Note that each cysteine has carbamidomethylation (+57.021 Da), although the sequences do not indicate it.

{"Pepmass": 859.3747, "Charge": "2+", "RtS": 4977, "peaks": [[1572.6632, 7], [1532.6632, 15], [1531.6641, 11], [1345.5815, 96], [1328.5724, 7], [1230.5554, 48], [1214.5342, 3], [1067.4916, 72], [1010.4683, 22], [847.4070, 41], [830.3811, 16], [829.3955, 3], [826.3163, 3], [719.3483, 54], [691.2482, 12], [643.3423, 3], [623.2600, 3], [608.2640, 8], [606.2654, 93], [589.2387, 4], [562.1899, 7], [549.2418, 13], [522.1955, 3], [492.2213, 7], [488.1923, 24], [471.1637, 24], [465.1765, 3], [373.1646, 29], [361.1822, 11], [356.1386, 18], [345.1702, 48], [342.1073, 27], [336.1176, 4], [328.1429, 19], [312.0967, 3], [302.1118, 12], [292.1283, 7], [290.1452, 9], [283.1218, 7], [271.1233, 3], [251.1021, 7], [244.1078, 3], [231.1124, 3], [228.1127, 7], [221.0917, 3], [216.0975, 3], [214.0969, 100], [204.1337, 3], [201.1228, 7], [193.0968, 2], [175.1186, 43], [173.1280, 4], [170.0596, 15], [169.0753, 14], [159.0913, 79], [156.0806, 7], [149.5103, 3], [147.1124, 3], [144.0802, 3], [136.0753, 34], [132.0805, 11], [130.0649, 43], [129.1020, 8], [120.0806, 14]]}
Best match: WWDYGYQIGGMADR 99%
Mods: none
Calculated mass: 1716.7355 Da
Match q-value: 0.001
Species: Saccharomyces cerevisiae
Precursor neutral mass: 1716.735 Da
Peaks accounted for: 136.0753 = imm. Y, 159.0913 = imm. W, 175.1186 = y1, 193.0968 = int(YG-CO), 221.0917 = int(YG), 290.1452 = y2, 292.1283 = int(YQ), 302.1118 = int(WD), 336.1176 = int(DYG), 345.1702 = a2, 361.1822 = y3, 373.1646 = b2, 465.1765 = int(WDY), 488.1923 = b3, 492.2213 = y4, 522.1955 = int(WDYG), 549.2418 = y5, 589.2387 = y6-NH3, 606.2654 = y6, 719.3483 = y7, 829.3955 = y8-H2O, 830.3811 = y8-NH3, 847.4070 = y8, 1010.4683 = y9, 1067.4916 = y10, 1230.5554 = y11, 1345.5815 = y12, 1531.6641 = y13, 1532.6632 = y13 M+1

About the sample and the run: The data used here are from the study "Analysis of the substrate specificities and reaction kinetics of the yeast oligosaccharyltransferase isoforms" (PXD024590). organism=Saccharomyces cerevisiae. Digestion: trypsin. Instrument = Q Exactive; fragmentation = HCD.